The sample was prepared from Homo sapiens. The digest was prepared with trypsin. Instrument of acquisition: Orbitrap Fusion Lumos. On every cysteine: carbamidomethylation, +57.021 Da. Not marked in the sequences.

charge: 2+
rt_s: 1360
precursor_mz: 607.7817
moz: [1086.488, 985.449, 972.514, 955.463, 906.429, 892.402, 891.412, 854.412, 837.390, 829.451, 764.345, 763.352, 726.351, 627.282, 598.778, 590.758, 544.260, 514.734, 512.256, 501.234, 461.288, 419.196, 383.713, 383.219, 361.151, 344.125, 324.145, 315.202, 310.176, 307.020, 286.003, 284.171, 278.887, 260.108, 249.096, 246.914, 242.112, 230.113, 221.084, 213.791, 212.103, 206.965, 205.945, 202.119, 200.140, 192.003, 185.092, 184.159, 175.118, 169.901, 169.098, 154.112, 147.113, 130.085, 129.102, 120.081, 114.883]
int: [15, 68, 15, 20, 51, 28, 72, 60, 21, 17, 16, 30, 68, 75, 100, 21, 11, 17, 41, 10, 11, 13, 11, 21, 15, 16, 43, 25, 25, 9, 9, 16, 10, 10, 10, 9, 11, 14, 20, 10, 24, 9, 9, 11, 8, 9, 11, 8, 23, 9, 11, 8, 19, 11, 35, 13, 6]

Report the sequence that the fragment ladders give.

The 2+ precursor ion, m/z 607.7817, has neutral mass 1213.549 Da.

We read the y series from the C-terminus, starting from water plus a proton (19.018):
y1 175.118: +156.100 = R
y3 383.219: +208.101 = maybe A + H; order not shown
y4 512.256: +129.037 = E
y5 627.282: +115.026 = D
y6 726.351: +99.069 = V
y7 854.412: +128.061 = Q
y8 985.449: +131.037 = M
y9 1086.488: +101.039 = T
Spacing between the final y ion and MH+: 128.07 = Q

b ladder (N-terminus first), start = proton (1.007):
b2 230.113: +229.106 = maybe Q + T; order not shown
b3 361.151: +131.038 = M

These steps get as far as QTMQVDE[208.101 Da]R, leaving the gaps open.

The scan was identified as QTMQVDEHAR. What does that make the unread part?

208.101 = HA (calculated 208.096)
The peptide's calculated mass is 1213.551 Da.

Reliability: 99%
Interpreted peaks: 175.12 y1, 202.12 a2, 212.10 b2-H2O, 230.11 b2, 344.13 b3-NH3, 361.15 b3, 383.22 y3, 419.20 y7-NH3++, 512.26 y4, 598.78 precursor-H2O++, 627.28 y5, 726.35 y6, 837.39 y7-NH3, 854.41 y7, 985.45 y8, 1086.49 y9